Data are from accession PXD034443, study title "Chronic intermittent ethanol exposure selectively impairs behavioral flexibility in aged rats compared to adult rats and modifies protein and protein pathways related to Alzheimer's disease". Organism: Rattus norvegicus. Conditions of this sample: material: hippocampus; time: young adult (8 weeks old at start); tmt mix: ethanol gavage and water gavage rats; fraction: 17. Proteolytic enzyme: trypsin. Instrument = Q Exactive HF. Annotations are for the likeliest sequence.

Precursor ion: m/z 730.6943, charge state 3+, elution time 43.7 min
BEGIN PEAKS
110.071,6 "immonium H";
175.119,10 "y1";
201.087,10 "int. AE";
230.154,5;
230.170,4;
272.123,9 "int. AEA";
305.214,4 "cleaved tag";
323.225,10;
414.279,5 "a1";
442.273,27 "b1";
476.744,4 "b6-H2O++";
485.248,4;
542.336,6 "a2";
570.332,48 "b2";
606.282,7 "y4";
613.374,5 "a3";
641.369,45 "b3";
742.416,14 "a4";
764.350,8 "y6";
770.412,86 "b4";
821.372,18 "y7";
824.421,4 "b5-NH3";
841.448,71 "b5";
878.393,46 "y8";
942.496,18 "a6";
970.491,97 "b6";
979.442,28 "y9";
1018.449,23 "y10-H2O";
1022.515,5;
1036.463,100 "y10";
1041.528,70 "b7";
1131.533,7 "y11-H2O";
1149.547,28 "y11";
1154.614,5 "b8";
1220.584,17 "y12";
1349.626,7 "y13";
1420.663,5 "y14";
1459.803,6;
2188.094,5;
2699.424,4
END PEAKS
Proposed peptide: [TMTpro]-HQAEAEALGTGGGTWMNR [high]
Chemical formula: C86[13C]7H145N27[15N]2O30S; Calculated mass: 2189.0608 Da; Matched intensity: 95%; Bond coverage: 14 of 17; Protein match: Scaffold attachment factor B2 (Safb2, A0A8I6AJV7); Residues: 336-353; Species: Rattus norvegicus; Precursor neutral mass: 2189.061 Da